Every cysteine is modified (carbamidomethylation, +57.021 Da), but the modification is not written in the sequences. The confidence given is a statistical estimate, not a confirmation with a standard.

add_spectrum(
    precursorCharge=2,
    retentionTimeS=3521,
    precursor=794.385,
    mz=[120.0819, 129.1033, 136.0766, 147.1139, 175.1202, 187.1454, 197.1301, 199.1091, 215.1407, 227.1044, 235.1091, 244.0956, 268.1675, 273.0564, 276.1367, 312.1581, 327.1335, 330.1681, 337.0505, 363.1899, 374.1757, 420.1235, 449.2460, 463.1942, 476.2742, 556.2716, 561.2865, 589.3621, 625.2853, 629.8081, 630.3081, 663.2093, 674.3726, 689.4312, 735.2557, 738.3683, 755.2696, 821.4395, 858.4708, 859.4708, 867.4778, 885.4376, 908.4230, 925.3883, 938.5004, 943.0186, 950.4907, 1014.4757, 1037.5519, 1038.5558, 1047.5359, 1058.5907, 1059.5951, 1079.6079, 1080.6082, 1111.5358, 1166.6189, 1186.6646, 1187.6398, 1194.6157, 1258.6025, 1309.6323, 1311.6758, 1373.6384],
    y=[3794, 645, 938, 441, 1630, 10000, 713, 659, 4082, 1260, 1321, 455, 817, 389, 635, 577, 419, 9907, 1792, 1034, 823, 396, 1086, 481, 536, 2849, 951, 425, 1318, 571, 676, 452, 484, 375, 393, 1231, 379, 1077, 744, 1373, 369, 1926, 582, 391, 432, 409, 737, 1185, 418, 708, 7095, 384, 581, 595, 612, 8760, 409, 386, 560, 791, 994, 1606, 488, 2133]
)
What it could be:
- TIDFPEFLTM[Oxidation]MAR, 0.55
- TIDFPEFLTMM[Oxidation]AR, 0.45
Positional isomers that this scan does not fully resolve.
Observed mass: 1586.755 Da
Peak identities under the best match: 120.0819 (F immonium) | 175.1202 (y1) | 187.1454 (a2) | 197.1301 (b2-H2O) | 199.1091 (PE-CO internal) | 215.1407 (b2) | 227.1044 (PE internal) | 312.1581 (b3-H2O) | 330.1681 (b3) | 374.1757 (FPE internal) | 556.2716 (y9(2+)) | 561.2865 (y5-CH4SO) | 625.2853 (y5) | 629.8081 (y10(2+)) | 630.3081 (y10(2+) M+1) | 674.3726 (y6-CH4SO) | 738.3683 (y6) | 821.4395 (y7-CH4SO) | 885.4376 (y7) | 1014.4757 (y8) | 1047.5359 (y9-CH4SO) | 1111.5358 (y9) | 1258.6025 (y10) | 1309.6323 (y11-CH4SO) | 1373.6384 (y11)

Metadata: Sample organism: Homo sapiens. The peptide ions were fragmented by HCD.